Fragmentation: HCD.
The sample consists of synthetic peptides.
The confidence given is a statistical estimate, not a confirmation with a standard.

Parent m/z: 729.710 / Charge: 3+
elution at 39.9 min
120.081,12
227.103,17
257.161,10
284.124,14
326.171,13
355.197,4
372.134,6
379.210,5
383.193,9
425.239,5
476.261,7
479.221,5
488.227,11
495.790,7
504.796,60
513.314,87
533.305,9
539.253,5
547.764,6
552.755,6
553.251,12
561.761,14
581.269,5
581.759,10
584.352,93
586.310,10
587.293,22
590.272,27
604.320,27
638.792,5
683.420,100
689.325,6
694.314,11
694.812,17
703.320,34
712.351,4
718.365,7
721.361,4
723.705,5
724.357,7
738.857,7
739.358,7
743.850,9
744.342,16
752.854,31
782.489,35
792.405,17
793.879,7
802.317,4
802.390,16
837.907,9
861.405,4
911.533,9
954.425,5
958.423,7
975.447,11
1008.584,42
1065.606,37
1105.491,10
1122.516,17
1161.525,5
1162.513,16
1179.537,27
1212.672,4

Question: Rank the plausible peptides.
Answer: QPHLQPC[+57.0215]NFGPEVVAPQRL
Match confidence: high

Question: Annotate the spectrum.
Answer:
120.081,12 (F immonium)
227.103,17 (internal PE)
257.161,10 (y4++)
284.124,14 (internal GPE)
326.171,13 (internal PEV)
355.197,4 (unassigned)
372.134,6 (internal PC[+57.0215]N)
379.210,5 (internal HLQ)
383.193,9 (internal GPEV)
425.239,5 (internal PEVV)
476.261,7 (b4+)
479.221,5 (b8-H2O++)
488.227,11 (b8++)
495.790,7 (y9-H2O++)
504.796,60 (y9++)
513.314,87 (y4+)
533.305,9 (y10++)
539.253,5 (unassigned)
547.764,6 (unassigned)
552.755,6 (b9-H2O++)
553.251,12 (b9-NH3++)
561.761,14 (b9++)
581.269,5 (b10-H2O++)
581.759,10 (b10-NH3++)
584.352,93 (y5+)
586.310,10 (b5-H2O+)
587.293,22 (b5-NH3+)
590.272,27 (b10++)
604.320,27 (b5+)
638.792,5 (b11++)
683.420,100 (y6+)
689.325,6 (unassigned)
694.314,11 (b12-H2O++)
694.812,17 (b12-NH3++)
703.320,34 (b12++)
712.351,4 (unassigned)
718.365,7 (unassigned)
721.361,4 (unassigned)
723.705,5 (precursor-H2O+++)
724.357,7 (unassigned)
738.857,7 (unassigned)
739.358,7 (unassigned)
743.850,9 (b13-H2O++)
744.342,16 (b13-NH3++)
752.854,31 (b13++)
782.489,35 (y7+)
792.405,17 (y14++)
793.879,7 (b14-NH3++)
802.317,4 (unassigned)
802.390,16 (b14++)
837.907,9 (b15++)
861.405,4 (b7+)
911.533,9 (y8+)
954.425,5 (unassigned)
958.423,7 (b8-NH3+)
975.447,11 (b8+)
1008.584,42 (y9+)
1065.606,37 (y10+)
1105.491,10 (b9-NH3+)
1122.516,17 (b9+)
1161.525,5 (b10-H2O+)
1162.513,16 (b10-NH3+)
1179.537,27 (b10+)
1212.672,4 (y11+)

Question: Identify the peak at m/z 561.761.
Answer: It is b9++ at m/z 561.761: the first 9 residues (QPHLQPCNF), charge 2+.